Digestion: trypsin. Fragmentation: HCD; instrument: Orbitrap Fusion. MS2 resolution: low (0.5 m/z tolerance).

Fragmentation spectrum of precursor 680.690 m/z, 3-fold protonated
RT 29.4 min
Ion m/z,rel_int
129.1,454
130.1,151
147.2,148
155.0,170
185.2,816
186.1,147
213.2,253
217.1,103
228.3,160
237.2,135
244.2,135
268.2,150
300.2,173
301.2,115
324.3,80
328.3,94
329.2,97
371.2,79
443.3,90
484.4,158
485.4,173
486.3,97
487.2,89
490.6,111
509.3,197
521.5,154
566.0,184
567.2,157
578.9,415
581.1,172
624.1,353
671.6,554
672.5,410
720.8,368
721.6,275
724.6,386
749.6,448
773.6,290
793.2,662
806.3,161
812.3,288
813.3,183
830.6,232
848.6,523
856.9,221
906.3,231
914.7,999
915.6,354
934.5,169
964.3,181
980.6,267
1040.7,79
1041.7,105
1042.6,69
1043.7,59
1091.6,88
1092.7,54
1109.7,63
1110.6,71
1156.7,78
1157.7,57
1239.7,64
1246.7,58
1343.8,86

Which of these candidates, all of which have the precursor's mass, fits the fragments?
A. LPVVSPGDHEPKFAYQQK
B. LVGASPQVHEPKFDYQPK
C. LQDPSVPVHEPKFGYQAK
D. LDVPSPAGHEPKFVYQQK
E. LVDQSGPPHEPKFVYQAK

LVDQSGPPHEPKFVYQAK, option E. In terms of matched b and y ions, the counts are 5 for A, 8 for B, 5 for C, 7 for D and 19 for E.

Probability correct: 0.99
Identified fragments: 147.2 (y_1+) | 509.3 (y_4+) | 980.6 (y_8+) | 1109.7 (y_9+) | 1246.7 (y_10+) | 624.1 (y_10++) | 1343.8 (y_11+) | 720.8 (y_12++) | 749.6 (y_13++) | 793.2 (y_14++) | 856.9 (y_15++) | 914.7 (y_16++) | 964.3 (y_17++) | 213.2 (b_2+) | 328.3 (b_3+) | 129.1 (y_1-H2O+) | 329.2 (y_3-NH3+) | 1091.6 (y_9-H2O+) | 185.2 (a_2+) | 300.2 (a_3+) | 566.0 (b_15+++ or y_15-H2O+++) | 1092.7 (y_9-H2O+ isotope)